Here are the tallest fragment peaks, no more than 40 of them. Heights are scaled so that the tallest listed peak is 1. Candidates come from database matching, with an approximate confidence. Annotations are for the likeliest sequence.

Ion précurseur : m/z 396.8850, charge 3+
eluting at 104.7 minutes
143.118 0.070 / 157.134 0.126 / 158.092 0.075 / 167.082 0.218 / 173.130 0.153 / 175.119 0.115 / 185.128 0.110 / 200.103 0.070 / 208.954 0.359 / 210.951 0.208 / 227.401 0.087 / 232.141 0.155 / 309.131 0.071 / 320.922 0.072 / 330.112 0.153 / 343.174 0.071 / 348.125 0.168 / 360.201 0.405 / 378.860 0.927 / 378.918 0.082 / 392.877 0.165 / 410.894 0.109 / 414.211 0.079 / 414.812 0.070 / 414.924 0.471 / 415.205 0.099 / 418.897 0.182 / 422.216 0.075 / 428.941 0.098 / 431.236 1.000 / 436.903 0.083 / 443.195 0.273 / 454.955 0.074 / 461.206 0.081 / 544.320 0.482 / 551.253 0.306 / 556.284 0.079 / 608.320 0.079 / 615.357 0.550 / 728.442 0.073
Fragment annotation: 157.13 (internal IA-CO), 158.09 (y1-NH3), 175.12 (y1), 185.13 (internal IA), 200.10 (internal AQ), 232.14 (y2), 330.11 (b3-H2O), 343.17 (y3-NH3), 348.13 (b3), 360.20 (y3), 414.21 (y4-NH3), 431.24 (y4), 443.20 (b4-H2O), 461.21 (b4), 544.32 (y5), 556.28 (b5-H2O), 615.36 (y6), 728.44 (y7)
Assignment: EMSIIALAQGR (prob. 0.99)
Mods: none
Chemical formula: C50H89N15O16S
Monoisotopic mass: 1187.6332 Da
Error: -0.1 ppm
Explained intensity: 50%
Bond coverage: 8 of 10
Protein: Uncharacterized protein (SPD_0410, A0A0H2ZN01)
Species: Streptococcus pneumoniae
Order not fixed by the main ion series: E1-S3

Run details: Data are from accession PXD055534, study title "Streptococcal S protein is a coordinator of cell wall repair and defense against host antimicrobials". The sample material stems from Streptococcus pneumoniae D39. Sample conditions: strain: D39; material: cell lysate; medium: C+Y medium; time: exponential phase (OD600 0.2); extract: GFP-Trap pull-down. The proteins underwent trypsin digestion. Recorded on Orbitrap Exploris 480.